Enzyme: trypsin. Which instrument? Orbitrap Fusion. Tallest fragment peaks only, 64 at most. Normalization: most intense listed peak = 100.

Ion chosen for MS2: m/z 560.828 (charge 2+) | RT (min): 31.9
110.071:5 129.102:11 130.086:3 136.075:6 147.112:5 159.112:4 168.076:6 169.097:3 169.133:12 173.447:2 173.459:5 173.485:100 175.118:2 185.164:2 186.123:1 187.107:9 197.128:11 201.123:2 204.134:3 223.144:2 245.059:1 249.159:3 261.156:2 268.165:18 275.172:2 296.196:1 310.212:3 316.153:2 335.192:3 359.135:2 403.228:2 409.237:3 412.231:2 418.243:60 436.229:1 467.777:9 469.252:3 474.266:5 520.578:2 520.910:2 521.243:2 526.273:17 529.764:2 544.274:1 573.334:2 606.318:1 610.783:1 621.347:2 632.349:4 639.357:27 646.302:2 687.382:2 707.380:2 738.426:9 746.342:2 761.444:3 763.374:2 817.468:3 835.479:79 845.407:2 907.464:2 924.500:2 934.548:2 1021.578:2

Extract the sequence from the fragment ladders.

The precursor's neutral mass is 1119.641 Da, given m/z 560.828 and charge 2+.

The y-ion series, read from the C-terminus, with a start of 19.018 (water plus a proton):
y1 147.112: +128.094 = K
y2 204.134: +57.022 = G
y3 275.172: +71.038 = A
y4 412.231: +137.059 = H
y5 469.252: +57.021 = G
y6 526.273: +57.021 = G
y7 639.357: +113.084 = L/I
y8 738.426: +99.069 = V
y9 835.479: +97.053 = P
y10 934.548: +99.069 = V
y11 1021.578: +87.030 = S
MH+ exceeds the last y ion by 99.07, corresponding to V

The peptide that matches is VSVPVIGGHAGK, with a calculated mass of 1119.640 Da. The masses do not tell L from I, so that choice is not read from the ladders.

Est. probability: 99%
Explained peaks: 110.071 [imm. H]; 129.102 [y1-H2O]; 130.086 [y1-NH3]; 147.112 [y1]; 159.112 [a2]; 169.097 [b2-H2O]; 169.133 [int VP-CO]; 186.123 [y2-H2O]; 187.107 [b2]; 197.128 [int VP]; 204.134 [y2]; 268.165 [b3-H2O]; 275.172 [y3]; 296.196 [int VPV]; 310.212 [int PVI]; 412.231 [y4]; 418.243 [y9++]; 467.777 [y10++]; 469.252 [y5]; 526.273 [y6]; 639.357 [y7]; 738.426 [y8]; 835.479 [y9]; 934.548 [y10]; 1021.578 [y11]